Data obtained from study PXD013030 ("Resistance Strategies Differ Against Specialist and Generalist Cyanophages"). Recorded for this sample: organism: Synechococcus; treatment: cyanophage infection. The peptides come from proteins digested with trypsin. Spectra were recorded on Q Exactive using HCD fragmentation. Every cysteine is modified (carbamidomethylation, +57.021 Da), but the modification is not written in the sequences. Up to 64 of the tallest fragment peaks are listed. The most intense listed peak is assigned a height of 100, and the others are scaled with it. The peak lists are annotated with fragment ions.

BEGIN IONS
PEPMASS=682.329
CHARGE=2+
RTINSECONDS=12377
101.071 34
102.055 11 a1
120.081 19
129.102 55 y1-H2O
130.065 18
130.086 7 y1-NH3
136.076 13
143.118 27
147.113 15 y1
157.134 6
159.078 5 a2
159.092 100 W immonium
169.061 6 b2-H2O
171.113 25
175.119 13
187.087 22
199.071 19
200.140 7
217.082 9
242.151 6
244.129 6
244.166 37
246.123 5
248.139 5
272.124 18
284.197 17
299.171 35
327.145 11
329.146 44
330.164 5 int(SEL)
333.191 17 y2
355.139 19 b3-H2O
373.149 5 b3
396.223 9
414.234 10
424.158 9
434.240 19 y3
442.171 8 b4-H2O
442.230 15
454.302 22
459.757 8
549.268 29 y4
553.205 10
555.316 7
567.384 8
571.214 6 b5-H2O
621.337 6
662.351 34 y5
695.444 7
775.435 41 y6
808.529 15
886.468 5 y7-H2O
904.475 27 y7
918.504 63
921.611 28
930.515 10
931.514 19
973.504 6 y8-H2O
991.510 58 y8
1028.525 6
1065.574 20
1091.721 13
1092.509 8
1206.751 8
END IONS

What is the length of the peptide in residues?
Number of residues: 11.

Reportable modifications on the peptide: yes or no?
No.

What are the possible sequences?
EGWSELLDTWK (very high, 99%)